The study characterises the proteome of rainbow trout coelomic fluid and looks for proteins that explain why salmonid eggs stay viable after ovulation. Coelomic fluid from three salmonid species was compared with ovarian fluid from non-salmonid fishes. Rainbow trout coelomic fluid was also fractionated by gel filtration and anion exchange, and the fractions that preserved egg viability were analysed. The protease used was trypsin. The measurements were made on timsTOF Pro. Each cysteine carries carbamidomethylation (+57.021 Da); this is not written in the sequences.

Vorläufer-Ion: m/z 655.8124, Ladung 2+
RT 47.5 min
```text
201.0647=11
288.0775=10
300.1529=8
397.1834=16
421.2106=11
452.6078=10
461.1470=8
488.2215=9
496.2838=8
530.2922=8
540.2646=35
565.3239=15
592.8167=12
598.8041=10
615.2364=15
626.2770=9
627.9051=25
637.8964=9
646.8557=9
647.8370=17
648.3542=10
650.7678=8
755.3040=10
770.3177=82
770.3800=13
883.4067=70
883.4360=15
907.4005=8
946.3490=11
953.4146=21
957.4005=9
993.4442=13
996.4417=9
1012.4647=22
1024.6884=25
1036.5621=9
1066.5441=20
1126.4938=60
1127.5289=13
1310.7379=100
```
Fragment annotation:
- y4, 540.26
- y6, 770.32
- y7, 883.41
- y9, 1126.49
- b3, 300.15
- y3-H2O, 421.21
- y8-H2O, 993.44
- DDTE internal, 461.15
Peptide: ALDQLDDTEYK
Estimated probability: 99%
Modified residues: none
Formula: C56H87N13O23
Precursor error: +4.9 ppm
Intensity explained: 37%
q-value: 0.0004
Order not fixed by the main ion series: A1-L2, T8-K11